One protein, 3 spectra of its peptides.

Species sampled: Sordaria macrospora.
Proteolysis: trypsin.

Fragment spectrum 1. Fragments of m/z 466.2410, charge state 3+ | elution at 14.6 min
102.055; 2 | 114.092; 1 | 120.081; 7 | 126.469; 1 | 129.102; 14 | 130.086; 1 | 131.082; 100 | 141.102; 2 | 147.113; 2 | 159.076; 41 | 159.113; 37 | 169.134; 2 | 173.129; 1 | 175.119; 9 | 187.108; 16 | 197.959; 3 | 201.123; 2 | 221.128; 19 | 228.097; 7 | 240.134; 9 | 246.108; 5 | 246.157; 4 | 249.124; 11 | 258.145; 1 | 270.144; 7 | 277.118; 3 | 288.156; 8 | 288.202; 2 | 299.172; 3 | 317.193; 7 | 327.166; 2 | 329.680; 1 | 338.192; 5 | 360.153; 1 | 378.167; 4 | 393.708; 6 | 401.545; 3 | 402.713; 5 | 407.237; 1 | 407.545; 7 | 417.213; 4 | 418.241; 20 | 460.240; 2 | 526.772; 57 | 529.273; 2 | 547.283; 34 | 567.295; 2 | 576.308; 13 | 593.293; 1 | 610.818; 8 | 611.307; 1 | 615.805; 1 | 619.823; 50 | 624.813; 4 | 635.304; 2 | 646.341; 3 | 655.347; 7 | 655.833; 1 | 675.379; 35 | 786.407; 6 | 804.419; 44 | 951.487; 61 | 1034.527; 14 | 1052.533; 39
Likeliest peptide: SASVTFEKETAAR
Conf.: 99%
Annotation: 175.119 [y1+]; 246.157 [y2+]; 317.193 [y3+]; 418.241 [y4+]; 547.283 [y5+]; 675.379 [y6+]; 338.192 [y6++]; 804.419 [y7+]; 402.713 [y7++]; 951.487 [y8+]; 1052.533 [y9+]; 526.772 [y9++]; 576.308 [y10++]; 619.823 [y11++]; 655.347 [y12++]; 159.076 [b2+]; 246.108 [b3+]; 593.293 [b6+]; 529.273 [y5-H2O+]; 329.680 [y6-NH3++]; 786.407 [y7-H2O+]; 393.708 [y7-H2O++]; 1034.527 [y9-H2O+]; 567.295 [y10-H2O++]; 610.818 [y11-H2O++]; 611.307 [y11-NH3++]; 646.341 [y12-H2O++]; 228.097 [b3-H2O+]; 327.166 [b4-H2O+]; 131.082 [a2+]; 460.240 [p-H2O+++]; 159.113 [internal SV-CO]; 173.129 [internal VT-CO]; 187.108 [internal SV]; 201.123 [internal VT]; 221.128 [internal TF-CO]; 240.134 [internal EK-H2O]; 249.124 [internal TF]; 258.145 [internal EK]; 270.144 [internal SVT-H2O]; 277.118 [internal FE]; 288.156 [internal SVT]; 360.153 [internal TFE-H2O]; 378.167 [internal TFE]; 102.055 [imm E]; 120.081 [imm F]

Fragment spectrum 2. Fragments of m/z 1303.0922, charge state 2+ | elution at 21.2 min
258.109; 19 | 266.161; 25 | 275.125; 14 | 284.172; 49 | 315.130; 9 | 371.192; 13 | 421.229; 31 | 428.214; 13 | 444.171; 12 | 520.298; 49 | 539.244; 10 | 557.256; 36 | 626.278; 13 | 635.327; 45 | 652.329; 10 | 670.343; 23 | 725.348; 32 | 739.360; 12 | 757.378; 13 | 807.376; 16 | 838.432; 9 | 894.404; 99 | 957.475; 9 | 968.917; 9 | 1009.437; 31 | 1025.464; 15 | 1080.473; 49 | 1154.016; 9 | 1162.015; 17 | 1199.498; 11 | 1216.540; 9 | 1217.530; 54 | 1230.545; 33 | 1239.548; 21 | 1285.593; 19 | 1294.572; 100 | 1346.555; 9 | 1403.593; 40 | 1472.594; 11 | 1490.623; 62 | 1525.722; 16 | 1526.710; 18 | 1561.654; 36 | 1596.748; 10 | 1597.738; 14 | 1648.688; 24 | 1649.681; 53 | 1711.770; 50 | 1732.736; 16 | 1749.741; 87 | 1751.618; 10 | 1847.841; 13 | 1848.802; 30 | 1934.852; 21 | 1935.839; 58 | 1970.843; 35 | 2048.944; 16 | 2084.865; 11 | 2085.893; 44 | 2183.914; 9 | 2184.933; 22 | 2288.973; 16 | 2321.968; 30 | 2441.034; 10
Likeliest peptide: LGEQELSVTSASGEHADSGDDVHHK
Conf.: 99%
Annotation: 284.172 [y2+]; 421.229 [y3+]; 520.298 [y4+]; 635.327 [y5+]; 807.376 [y7+]; 894.404 [y8+]; 1009.437 [y9+]; 1080.473 [y10+]; 1217.530 [y11+]; 1346.555 [y12+]; 1403.593 [y13+]; 1490.623 [y14+]; 1561.654 [y15+]; 1648.688 [y16+]; 1749.741 [y17+]; 1848.802 [y18+]; 1935.839 [y19+]; 2048.944 [y20+]; 428.214 [b4+]; 557.256 [b5+]; 670.343 [b6+]; 757.378 [b7+]; 957.475 [b9+]; 1525.722 [b15+]; 1596.748 [b16+]; 1711.770 [b17+]; 1970.843 [b20+]; 2085.893 [b21+]; 2184.933 [b22+]; 2321.968 [b23+]; 266.161 [y2-H2O+]; 1199.498 [y11-H2O+]; 1472.594 [y14-H2O+]; 1732.736 [y17-NH3+]; 2288.973 [y22-NH3+]; 539.244 [b5-H2O+]; 652.329 [b6-H2O+]; 739.360 [b7-H2O+]; 838.432 [b8-H2O+]; 2441.034 [b24-H2O+]; 1294.572 [p-NH3++]; 258.109 [internal EQ]; 275.125 [internal HH]; 315.130 [internal GEQ]; 371.192 [internal QEL]; 444.171 [internal GEQE]; 1597.738 [b16+ isotope]

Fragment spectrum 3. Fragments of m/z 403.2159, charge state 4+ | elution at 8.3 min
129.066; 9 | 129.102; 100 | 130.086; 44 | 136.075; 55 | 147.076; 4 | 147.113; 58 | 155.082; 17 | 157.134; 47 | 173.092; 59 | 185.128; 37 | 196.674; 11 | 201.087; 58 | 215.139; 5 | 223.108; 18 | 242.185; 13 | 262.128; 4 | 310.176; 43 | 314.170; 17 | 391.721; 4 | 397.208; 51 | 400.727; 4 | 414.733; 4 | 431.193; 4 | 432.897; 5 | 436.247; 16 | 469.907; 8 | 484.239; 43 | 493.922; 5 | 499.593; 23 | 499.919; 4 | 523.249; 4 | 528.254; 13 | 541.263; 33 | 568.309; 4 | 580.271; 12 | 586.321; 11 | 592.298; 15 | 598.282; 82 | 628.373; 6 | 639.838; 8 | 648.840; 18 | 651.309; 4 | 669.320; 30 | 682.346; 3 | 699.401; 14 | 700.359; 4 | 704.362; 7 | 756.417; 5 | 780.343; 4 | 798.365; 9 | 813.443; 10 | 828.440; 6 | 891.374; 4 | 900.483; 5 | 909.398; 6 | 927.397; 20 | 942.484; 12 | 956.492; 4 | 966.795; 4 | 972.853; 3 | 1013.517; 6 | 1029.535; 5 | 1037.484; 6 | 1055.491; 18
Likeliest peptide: LAELKKEEAGGSSYK
Conf.: 99%
Annotation: 147.113 [y1+]; 310.176 [y2+]; 397.208 [y3+]; 484.239 [y4+]; 541.263 [y5+]; 598.282 [y6+]; 669.320 [y7+]; 798.365 [y8+]; 927.397 [y9+]; 1055.491 [y10+]; 528.254 [y10++]; 592.298 [y11++]; 648.840 [y12++]; 432.897 [y12+++]; 499.593 [y14+++]; 185.128 [b2+]; 314.170 [b3+]; 129.102 [y1-H2O+]; 130.086 [y1-NH3+]; 147.076 [y2-NH3++]; 523.249 [y5-H2O+]; 262.128 [y5-H2O++]; 580.271 [y6-H2O+]; 651.309 [y7-H2O+]; 780.343 [y8-H2O+]; 909.398 [y9-H2O+]; 1037.484 [y10-H2O+]; 639.838 [y12-H2O++]; 704.362 [y13-H2O++]; 157.134 [a2+]; 129.066 [internal AG]; 173.092 [internal AE-CO]; 201.087 [internal AE]; 242.185 [internal LK]; 136.075 [imm Y]

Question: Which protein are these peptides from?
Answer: RRM domain-containing protein (SMACR_00702, A0A8S8ZWS9).

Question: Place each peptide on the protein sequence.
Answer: SASVTFEKETAAR (41-53), LGEQELSVTSASGEHADSGDDVHHK (63-87), LAELKKEEAGGSSYK (213-227).

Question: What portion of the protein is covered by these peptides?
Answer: Of 282 residues, they cover 53 (19%).